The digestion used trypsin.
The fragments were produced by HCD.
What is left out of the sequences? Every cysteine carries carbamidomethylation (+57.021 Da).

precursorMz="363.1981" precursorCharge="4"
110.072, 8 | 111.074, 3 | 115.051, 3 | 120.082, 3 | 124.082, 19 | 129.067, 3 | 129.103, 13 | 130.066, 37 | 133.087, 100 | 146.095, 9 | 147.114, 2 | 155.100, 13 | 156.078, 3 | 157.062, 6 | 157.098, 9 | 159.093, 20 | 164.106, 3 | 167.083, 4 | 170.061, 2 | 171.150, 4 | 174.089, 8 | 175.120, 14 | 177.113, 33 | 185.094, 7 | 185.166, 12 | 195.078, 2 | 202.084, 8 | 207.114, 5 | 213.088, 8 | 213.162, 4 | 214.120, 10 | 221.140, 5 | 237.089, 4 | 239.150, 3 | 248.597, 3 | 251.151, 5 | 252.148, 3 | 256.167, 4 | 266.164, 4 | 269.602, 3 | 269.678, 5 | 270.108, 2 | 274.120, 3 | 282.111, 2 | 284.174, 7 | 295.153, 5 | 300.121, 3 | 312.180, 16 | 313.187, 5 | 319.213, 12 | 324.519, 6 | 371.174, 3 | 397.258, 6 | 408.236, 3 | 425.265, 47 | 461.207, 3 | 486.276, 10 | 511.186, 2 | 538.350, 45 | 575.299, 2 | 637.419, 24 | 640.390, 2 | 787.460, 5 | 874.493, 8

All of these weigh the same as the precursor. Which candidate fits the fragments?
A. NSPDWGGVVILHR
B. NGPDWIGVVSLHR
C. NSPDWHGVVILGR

A
Matched b and y ion counts: 9 for A, 3 for B and 2 for C.

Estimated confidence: 99%
Labelled peaks: 425.27 y3 | 538.35 y4 | 637.42 y5 | 159.09 W immonium | 312.18 y2 | 175.12 y1 | 319.21 y5^2+ | 214.12 internal-GGV | 110.07 H immonium | 174.09 a2 | 202.08 b2 | 397.26 y7^2+ | 269.68 y4^2+ | 313.19 internal-GGVV | 295.15 y2-NH3 | 256.17 internal-GVV | 408.24 y3-NH3 | 300.12 internal-SPD | 282.11 b3-NH3